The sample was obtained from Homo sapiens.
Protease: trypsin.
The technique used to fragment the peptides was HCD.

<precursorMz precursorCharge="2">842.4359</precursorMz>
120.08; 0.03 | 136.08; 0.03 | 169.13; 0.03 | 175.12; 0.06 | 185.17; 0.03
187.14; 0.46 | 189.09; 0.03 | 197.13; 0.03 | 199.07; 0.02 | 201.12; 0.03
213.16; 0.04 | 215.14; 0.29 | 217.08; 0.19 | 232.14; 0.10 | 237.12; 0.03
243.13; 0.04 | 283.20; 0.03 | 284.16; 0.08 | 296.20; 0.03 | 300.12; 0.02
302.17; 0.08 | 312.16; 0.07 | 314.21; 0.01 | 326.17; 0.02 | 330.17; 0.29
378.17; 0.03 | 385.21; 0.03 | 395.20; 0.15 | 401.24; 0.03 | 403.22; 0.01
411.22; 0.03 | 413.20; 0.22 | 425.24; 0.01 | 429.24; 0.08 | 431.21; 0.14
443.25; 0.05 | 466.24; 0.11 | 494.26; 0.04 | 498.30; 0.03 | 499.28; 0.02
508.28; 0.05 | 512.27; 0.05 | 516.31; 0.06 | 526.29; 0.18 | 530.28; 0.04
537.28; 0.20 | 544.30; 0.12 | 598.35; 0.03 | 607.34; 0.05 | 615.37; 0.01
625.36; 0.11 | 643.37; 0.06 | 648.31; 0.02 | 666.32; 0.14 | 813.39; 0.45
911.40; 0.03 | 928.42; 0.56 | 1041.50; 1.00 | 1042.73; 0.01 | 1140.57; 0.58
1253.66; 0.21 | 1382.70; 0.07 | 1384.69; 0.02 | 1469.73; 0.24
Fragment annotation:
- y1 +R, 175.12
- y2 +G, 232.14
- y3 +Y, 395.20
- y4 +A, 466.24
- y5 +A, 537.28
- y6 +E, 666.32
- y7 +F, 813.39
- y8 +D, 928.42
- y9 +L, 1041.50
- y10 +V, 1140.57
- y11 +L, 1253.66
- y12 +E, 1382.70
- y13 +S, 1469.73
- b2 +TL, 215.14
- b3 +S, 302.17
- b4 +E, 431.21
- b5 +L, 544.30
- b6 +V, 643.37
- y3-NH3, 378.17
- y6-H2O, 648.31
- y8-NH3, 911.40
- b2-H2O, 197.13
- b3-H2O, 284.16
- b4-H2O, 413.20
- b5-H2O, 526.29
- b6-H2O, 625.36
- a2, 187.14
- a4, 403.22
- a5, 516.31
- a6, 615.37
- int(LV-CO), 185.17
- int(SE-CO), 189.09
- int(SE-H2O), 199.07
- int(LS), 201.12
- int(LV), 213.16
- int(SE), 217.08
- int(EL), 243.13
- int(LSE-H2O), 312.16
- int(LSE), 330.17
- int(SELV), 429.24
- int(LSEL), 443.25
- imm F, 120.08
- imm Y, 136.08
Proposed sequence: TLSELVLDFEAAYGR (99%)
PTMs: none; Theoretical neutral mass: 1682.8516 Da; Intensity explained: 92%; Bond coverage: 13 of 14; From protein: Tubulinyl-Tyr carboxypeptidase 1 (VASH1, Q7L8A9); Position in protein: 235-249; Organism: Homo sapiens; Neutral mass: 1682.857 Da; Order not fixed by the main ion series: T1-L2